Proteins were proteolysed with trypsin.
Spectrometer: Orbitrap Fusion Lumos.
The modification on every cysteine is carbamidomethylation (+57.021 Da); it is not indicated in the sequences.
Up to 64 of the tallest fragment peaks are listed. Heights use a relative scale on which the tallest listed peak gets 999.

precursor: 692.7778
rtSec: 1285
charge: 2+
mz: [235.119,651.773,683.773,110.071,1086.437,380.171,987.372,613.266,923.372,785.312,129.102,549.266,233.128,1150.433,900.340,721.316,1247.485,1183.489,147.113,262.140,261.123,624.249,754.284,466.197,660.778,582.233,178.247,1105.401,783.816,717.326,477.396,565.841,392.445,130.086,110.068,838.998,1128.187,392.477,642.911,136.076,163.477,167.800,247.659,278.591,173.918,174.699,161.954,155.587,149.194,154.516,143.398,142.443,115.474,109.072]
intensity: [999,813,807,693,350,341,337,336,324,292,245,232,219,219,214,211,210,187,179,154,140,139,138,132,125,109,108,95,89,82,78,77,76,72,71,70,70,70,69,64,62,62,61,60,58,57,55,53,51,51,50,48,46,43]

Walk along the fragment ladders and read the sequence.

For the precursor at m/z 692.7778 in charge state 2+, the neutral mass is 1383.541 Da.

Take water plus a proton (19.018) as the start and read the y series from the C-terminus:
y1 147.113: +128.095 = K
y2 262.140: +115.027 = D
y4 466.197: +204.057 = possibly G + M(+15.99)
y5 613.266: +147.069 = F
y7 785.312: +172.046 = possibly D + G
y8 900.340: +115.028 = D
y9 987.372: +87.032 = S
y10 1150.433: +163.061 = Y
y11 1247.485: +97.052 = P
Last y -> MH+ (whole peptide): 137.06 = H

From these steps alone: HPYSD<172.046>F<204.057>DK.

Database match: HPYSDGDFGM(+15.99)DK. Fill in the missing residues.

GD weighs 172.048, for the gap of 172.046.
GM(+15.99) weighs 204.057, for the gap of 204.057.
Its calculated mass is 1383.540 Da, and the precursor gives 1383.541.

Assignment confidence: 99%
Peak assignments: H immonium = 110.07 | y1-H2O = 129.10 | y1-NH3 = 130.09 | Y immonium = 136.08 | y1 = 147.11 | int PY-CO = 233.13 | b2 = 235.12 | int PY = 261.12 | y2 = 262.14 | b3-H2O = 380.17 | y4 = 466.20 | y5-CH4SO = 549.27 | b5-H2O = 582.23 | y5 = 613.27 | y11++ = 624.25 | parent-CH4SO++ = 660.78 | parent-H2O++ = 683.77 | y7-CH4SO = 721.32 | b7-H2O = 754.28 | y7 = 785.31 | y8 = 900.34 | y9-CH4SO = 923.37 | y9 = 987.37 | y10-CH4SO = 1086.44 | b10-H2O = 1105.40 | y10 = 1150.43 | y11-CH4SO = 1183.49 | y11 = 1247.49